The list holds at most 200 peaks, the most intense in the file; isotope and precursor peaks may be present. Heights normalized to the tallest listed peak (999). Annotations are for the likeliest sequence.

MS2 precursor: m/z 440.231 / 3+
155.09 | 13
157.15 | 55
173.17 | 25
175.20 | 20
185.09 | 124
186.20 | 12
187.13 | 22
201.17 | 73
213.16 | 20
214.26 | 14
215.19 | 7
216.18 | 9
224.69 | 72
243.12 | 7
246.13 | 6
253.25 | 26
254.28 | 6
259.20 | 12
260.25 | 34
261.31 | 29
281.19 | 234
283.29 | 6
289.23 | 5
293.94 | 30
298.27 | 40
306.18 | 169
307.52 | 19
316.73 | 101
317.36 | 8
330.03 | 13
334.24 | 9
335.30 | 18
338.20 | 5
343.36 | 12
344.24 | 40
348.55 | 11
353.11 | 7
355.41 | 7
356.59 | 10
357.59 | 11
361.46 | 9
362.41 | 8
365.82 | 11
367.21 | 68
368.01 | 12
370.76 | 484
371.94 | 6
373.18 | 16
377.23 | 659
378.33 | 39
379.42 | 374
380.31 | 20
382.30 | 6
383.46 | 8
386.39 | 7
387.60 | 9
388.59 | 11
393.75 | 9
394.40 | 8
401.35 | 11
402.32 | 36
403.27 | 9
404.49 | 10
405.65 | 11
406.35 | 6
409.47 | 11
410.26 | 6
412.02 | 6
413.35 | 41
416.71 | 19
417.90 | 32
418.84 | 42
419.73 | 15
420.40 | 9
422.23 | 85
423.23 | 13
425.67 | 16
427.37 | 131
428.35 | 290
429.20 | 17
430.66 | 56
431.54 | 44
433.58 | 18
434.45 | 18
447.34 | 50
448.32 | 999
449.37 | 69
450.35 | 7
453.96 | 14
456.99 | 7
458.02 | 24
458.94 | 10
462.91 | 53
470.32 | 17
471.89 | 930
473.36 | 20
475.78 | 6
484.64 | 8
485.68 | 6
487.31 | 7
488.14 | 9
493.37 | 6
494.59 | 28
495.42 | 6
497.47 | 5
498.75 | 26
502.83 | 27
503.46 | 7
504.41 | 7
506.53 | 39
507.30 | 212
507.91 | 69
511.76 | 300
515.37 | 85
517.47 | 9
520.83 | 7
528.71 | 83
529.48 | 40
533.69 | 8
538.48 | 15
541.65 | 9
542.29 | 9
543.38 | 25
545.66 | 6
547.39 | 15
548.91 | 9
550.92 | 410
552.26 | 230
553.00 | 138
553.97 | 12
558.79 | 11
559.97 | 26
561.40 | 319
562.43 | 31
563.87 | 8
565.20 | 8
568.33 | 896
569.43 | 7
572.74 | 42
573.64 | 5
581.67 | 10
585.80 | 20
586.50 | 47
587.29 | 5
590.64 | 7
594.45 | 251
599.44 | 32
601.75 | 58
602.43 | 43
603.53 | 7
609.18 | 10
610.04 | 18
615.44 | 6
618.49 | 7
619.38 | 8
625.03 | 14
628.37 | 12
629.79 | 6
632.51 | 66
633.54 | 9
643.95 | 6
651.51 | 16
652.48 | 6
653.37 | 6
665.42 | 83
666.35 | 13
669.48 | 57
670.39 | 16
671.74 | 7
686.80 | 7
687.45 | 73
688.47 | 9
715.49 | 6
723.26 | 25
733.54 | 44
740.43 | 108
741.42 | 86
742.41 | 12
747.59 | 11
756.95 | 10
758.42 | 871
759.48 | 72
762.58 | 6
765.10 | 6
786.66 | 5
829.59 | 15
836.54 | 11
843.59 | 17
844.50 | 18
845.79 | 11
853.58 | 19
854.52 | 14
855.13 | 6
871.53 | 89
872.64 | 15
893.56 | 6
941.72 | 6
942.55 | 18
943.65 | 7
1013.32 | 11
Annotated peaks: y2 +MR = 306.18 | y3 +A = 377.23 | y4 +A = 448.32 | y4²⁺ = 224.69 | y5 +I = 561.40 | y5²⁺ = 281.19 | y6 +A = 632.51 | y6²⁺ = 316.73 | y7 +T = 733.54 | y11²⁺ = 559.97 | b2 +LS = 201.17 | b6 = 586.50 | b7 +T = 687.45 | b7²⁺ = 344.24 | b8 +A = 758.42 | b9 +I = 871.53 | b10²⁺ +A = 471.89 | b11²⁺ +A = 507.30 | y1-H2O = 157.15 | y5-H2O = 543.38 | y11-H2O²⁺ = 550.92 | y12-H2O²⁺ = 594.45 | b6-H2O = 568.33 | b8-H2O = 740.43 | b8-H2O²⁺ = 370.76 | b9-H2O²⁺ = 427.37 | a2 = 173.17 | b5 or y10-H2O²⁺ = 515.37 | y3 isotope = 378.33 | y4 isotope = 449.37 | y5 isotope = 562.43 | b6-H2O isotope = 569.43 | y6 isotope = 633.54 | b7 isotope = 688.47 | b8 isotope = 759.48 | b9 isotope = 872.64
Candidates, best first:
* LSANEATAIAAMR | 99%
PTMs: none | Formula: C54H95N17O19S | Order taken from the database: L1-S2, A3-A6, M12-R13

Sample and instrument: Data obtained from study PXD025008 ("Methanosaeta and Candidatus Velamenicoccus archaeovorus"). The enzyme used for digestion was trypsin. Recorded with CID fragmentation (instrument: LTQ Orbitrap Velos). Fragment masses are of low resolution, good to about 0.5 m/z.